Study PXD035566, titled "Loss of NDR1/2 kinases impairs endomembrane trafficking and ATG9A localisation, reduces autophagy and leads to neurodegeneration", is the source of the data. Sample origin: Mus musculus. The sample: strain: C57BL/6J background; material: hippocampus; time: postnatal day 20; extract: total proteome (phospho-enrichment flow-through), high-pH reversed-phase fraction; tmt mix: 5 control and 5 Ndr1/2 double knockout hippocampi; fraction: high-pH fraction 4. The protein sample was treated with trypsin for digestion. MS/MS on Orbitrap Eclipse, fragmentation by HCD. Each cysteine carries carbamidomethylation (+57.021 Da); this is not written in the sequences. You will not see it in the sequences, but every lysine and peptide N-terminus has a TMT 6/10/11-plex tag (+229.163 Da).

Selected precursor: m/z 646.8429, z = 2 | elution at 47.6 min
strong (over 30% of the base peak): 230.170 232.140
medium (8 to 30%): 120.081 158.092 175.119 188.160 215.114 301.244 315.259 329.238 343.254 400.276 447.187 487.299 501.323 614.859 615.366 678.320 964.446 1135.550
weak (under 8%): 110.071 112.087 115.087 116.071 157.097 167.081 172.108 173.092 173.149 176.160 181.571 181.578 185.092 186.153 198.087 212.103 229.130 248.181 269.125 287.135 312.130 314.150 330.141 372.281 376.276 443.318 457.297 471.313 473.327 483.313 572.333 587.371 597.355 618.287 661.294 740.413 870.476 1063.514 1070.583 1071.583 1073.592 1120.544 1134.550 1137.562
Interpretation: VATNPSFDGR, probability 0.99
Chemical formula: C53[13C]4H90N15[15N]O18
Share of listed intensity explained: 70%
Bonds covered: 6 of 9
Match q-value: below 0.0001
Organism: Mus musculus
Observed mass: 1291.671 Da
Fragment matches: imm(R-NH3) at 112.087 | imm(F) at 120.081 | PS-CO internal at 157.097 | y1-NH3 at 158.092 | PS-H2O internal at 167.081 | AT internal at 173.092 | y1 at 175.119 | PS internal at 185.092 | NP internal at 212.103 | y2-NH3 at 215.114 | tag ion at 230.170 | y2 at 232.140 | ATN-H2O internal at 269.125 | ATN internal at 287.135 | a1 at 301.244 | b1 at 329.238 | y3-NH3 at 330.141 | a2 at 372.281 | b2 at 400.276 | PSFD internal at 447.187 | a3 at 473.327 | b3-H2O at 483.313 | b3 at 501.323 | a4 at 587.371 | b4-H2O at 597.355 | b4 at 615.366 | y6-NH3 at 661.294 | y6 at 678.320 | y9 at 964.446